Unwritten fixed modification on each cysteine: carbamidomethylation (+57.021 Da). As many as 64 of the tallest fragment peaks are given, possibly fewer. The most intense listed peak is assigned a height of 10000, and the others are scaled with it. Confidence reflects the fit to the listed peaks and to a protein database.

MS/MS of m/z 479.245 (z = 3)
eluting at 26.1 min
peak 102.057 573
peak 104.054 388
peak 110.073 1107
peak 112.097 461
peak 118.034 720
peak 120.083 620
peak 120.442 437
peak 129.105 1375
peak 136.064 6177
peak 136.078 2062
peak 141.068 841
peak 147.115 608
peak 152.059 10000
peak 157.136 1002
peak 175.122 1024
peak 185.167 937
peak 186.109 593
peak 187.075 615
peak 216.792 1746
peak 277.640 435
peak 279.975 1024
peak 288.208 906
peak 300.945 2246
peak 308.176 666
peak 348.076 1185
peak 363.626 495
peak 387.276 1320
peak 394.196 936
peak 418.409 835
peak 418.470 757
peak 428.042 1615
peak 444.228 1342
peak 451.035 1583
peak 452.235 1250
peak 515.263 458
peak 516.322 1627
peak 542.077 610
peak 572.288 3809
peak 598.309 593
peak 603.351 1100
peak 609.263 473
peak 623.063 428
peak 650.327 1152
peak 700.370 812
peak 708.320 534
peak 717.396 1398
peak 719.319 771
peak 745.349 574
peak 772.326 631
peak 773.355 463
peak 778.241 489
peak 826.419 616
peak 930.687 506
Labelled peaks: {"175.122": "y1 +R", "288.208": "y2 +I", "387.276": "y3 +V", "516.322": "y4 +E", "603.351": "y5 +S", "717.396": "y6 +N", "444.228": "b4", "515.263": "b5 +A", "572.288": "b6 +G", "719.319": "b7 +M(ox)", "700.370": "y6-NH3", "452.235": "y8-H2O^2", "277.640": "b6-H2O^2", "102.057": "immonium E", "104.054": "immonium M"}
Suggested sequence: RTADAGM(ox)NSEVIR (confidence 99%)
PTMs: oxidation on M7 | Chemical formula: C56H98N20O22S | Cleavages seen: 9 of 12 | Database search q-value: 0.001 | Protein: Bifunctional protein FolD (folD, A0A1D2L758) | Taxon: Brochothrix thermosphacta | Measured neutral mass: 1434.713 Da | Order not shown by the fragments: R1-D4

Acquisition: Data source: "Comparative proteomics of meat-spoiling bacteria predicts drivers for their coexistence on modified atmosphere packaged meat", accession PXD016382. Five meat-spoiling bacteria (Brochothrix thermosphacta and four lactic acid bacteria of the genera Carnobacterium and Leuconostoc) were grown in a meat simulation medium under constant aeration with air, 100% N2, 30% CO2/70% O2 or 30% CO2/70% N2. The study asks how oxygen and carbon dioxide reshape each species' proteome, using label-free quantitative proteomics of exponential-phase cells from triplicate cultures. Experimental condition: material: bacterial cells; medium: meat simulation medium; time: exponential growth phase. Protease: trypsin. Spectra were recorded on Q Exactive HF-X using HCD fragmentation.